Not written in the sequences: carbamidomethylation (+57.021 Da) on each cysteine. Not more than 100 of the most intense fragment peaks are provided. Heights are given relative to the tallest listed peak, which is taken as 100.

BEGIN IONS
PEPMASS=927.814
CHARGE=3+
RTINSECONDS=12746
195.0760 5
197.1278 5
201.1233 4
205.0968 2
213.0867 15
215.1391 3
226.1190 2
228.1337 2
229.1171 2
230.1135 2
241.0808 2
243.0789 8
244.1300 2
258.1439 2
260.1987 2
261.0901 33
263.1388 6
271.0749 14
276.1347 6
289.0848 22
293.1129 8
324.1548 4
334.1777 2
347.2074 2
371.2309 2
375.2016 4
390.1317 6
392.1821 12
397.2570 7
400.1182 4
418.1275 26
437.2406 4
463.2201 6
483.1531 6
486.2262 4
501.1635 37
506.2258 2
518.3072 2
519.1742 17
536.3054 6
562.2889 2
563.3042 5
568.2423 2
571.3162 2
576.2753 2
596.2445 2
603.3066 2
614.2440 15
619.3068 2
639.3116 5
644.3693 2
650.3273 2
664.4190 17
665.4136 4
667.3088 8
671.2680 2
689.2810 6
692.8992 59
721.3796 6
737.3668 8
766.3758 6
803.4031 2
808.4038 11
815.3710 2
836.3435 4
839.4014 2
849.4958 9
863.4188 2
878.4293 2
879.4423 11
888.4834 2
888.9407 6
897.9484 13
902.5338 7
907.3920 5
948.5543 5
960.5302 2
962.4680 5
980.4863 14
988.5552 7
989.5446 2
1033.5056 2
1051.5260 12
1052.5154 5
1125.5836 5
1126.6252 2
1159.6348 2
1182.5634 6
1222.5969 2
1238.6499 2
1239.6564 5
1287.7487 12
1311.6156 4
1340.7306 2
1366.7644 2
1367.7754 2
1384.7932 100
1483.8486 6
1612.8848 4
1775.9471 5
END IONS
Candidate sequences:
1. [Acetyl]-DMETIGFAVYEVPPELVGQPAVHLK [0.99]
Protein's organism: Homo sapiens | Observed mass: 2780.420 Da | Residues whose order the peaks leave open: D1-M2, I5-G6, P14-L16, G18-Q19, P20-V22, L24-K25
Matched peaks: {"internal VP": 197.1278, "internal EV-CO": 201.1233, "internal GF": 205.0968, "internal TI": 215.1391, "internal QP": 226.1190, "internal EV": 229.1171, "y2": 260.1987, "a2": 261.0901, "internal VY": 263.1388, "b2-H2O": 271.0749, "internal GFA": 276.1347, "b2": 289.0848, "internal YE": 293.1129, "internal PPE": 324.1548, "internal AVY": 334.1777, "internal GFAV": 375.2016, "a3": 390.1317, "internal VYE": 392.1821, "y3": 397.2570, "b3-H2O": 400.1182, "b3": 418.1275, "internal PPEL": 437.2406, "internal AVYE": 463.2201, "b4-H2O": 501.1635, "internal PAVHL": 518.3072, "b4": 519.1742, "internal PPELV": 536.3054, "b5-H2O": 614.2440, "y12(2+)": 644.3693, "y6": 664.4190, "b6-H2O": 671.2680, "b6": 689.2810, "y13(2+)": 692.8992, "b7": 836.3435, "y8": 849.4958, "y16(2+)": 888.4834, "b8": 907.3920, "y9": 948.5543, "y23-NH3(2+)": 1238.6499, "y12": 1287.7487, "y13-H2O": 1366.7644, "y13-NH3": 1367.7754, "y13": 1384.7932, "y14": 1483.8486, "y15": 1612.8848, "y16": 1775.9471}

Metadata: The biological material was derived from Homo sapiens. The sample: strain: OVISE; material: cultured cells; genotype: ARID1A mutant with tet-inducible wild-type ARID1A; treatment: vehicle (DMSO); time: 96 h; medium: RPMI 1640 with 10% fetal calf serum. The digesting enzyme was trypsin. The data were collected using HCD fragmentation.